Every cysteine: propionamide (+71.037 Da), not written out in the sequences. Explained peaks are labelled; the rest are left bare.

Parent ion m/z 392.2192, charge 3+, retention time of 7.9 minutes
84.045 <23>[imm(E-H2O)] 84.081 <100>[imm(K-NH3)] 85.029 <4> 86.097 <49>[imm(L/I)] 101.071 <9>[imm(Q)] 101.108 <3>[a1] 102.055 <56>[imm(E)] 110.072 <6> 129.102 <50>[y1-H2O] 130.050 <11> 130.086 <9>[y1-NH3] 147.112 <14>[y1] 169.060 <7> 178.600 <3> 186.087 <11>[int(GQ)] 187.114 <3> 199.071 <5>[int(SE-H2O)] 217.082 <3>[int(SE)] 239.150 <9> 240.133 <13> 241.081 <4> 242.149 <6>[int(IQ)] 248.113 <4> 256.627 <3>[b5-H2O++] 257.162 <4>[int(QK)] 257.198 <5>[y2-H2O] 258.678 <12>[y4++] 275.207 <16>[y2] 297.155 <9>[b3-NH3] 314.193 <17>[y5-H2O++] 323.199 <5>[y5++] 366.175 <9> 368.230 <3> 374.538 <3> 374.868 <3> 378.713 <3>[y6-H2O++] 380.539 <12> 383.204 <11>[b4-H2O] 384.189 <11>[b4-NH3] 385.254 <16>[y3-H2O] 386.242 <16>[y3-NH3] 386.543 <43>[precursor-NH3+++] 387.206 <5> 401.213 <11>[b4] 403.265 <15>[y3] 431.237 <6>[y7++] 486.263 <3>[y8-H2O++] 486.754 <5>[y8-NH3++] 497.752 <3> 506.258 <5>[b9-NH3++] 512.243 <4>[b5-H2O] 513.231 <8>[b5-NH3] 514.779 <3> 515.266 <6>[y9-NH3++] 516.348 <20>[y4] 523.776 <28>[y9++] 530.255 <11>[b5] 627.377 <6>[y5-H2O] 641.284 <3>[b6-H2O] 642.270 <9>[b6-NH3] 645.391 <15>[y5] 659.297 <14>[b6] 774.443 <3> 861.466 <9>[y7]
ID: KGQSEEIQKK - confident, 99%
Modified residues: none; Precursor error: +0.4 ppm; Matched intensity: 86%; Bond coverage: 8 of 9; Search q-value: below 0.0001; Observed mass: 1173.636 Da; Order not fixed by the main ion series: G2-Q3

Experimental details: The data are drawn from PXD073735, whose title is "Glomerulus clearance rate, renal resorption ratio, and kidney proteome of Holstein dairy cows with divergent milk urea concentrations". The sample under study is from Bos taurus. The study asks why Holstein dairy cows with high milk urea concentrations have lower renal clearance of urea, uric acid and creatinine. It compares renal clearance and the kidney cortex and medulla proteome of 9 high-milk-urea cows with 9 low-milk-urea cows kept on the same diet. For digestion, trypsin was used. Acquisition instrument: Q Exactive HF.